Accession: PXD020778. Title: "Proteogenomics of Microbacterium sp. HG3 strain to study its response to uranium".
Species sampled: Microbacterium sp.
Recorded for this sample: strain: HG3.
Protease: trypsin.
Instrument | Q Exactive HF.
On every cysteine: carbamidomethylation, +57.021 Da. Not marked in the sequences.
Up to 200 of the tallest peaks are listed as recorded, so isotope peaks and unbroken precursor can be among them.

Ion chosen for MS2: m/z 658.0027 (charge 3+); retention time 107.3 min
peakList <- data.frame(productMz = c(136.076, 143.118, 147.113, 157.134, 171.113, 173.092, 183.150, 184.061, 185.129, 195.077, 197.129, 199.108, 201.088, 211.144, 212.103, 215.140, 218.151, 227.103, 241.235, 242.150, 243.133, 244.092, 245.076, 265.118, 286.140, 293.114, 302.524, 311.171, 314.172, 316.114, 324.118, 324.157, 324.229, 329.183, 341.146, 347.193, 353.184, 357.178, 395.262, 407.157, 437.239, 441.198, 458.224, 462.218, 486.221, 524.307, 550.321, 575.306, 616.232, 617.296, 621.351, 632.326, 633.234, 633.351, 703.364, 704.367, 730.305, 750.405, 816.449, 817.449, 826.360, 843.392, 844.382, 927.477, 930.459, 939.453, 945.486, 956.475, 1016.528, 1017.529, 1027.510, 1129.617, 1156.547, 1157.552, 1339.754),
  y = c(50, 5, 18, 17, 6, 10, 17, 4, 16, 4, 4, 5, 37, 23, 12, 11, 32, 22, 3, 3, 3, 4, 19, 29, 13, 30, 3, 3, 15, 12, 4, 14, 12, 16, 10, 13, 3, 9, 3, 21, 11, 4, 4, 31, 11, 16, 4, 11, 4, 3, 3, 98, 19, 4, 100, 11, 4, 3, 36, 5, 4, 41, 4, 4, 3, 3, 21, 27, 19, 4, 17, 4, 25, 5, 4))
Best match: YENPEPLLAEIAGLDEAK - 0.99
Precursor error: +1.3 ppm | Matched intensity: 92% | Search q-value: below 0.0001 | Measured neutral mass: 1970.986 Da | Residues whose order the peaks leave open: Y1-E2, P4-E5
Assigned peaks: 703.364 (y7+), 632.326 (y6+), 136.076 (immonium Y), 843.392 (b7+), 201.088 (AE internal), 816.449 (y8+), 218.151 (y2+), 462.218 (y4+), 293.114 (b2+), 265.118 (a2+), 956.475 (b8+), 1156.547 (b10+), 211.144 (PL internal), 227.103 (PE internal), 945.486 (y9+), 407.157 (b3+), 1016.528 (y10+), 245.076 (DE internal), 147.113 (y1+), 157.134 (LA-CO internal), 183.150 (PL-CO internal), 1027.510 (b9+), 185.129 (LA internal), 524.307 (PLLAE internal), 329.183 (y3-H2O+), 314.172 (LAE internal), 324.157 (PEP internal), 347.193 (y3+), 286.140 (GLD internal), 324.229 (PLL internal), 316.114 (DEA internal), 212.103 (NP internal), 437.239 (PEPL internal), 215.140 (EI-CO internal), 704.367 (y7+ isotope), 575.306 (y5+), 341.146 (ENP internal), 173.092 (AE-CO internal), 357.178 (AGLD internal), 171.113 (GL internal), 1157.552 (b10+ isotope), 199.108 (PE-CO internal), 817.449 (y8+ isotope), 143.118 (GL-CO internal), 826.360 (b7-NH3+), 1017.529 (y10+ isotope), 244.092 (EN internal), 550.321 (PEPLL internal), 1129.617 (y11+), 927.477 (y9-H2O+), 730.305 (b6+), 616.232 (b5-NH3+), 1339.754 (y13+), 939.453 (b8-NH3+), 242.150 (IAG internal), 243.133 (EI internal)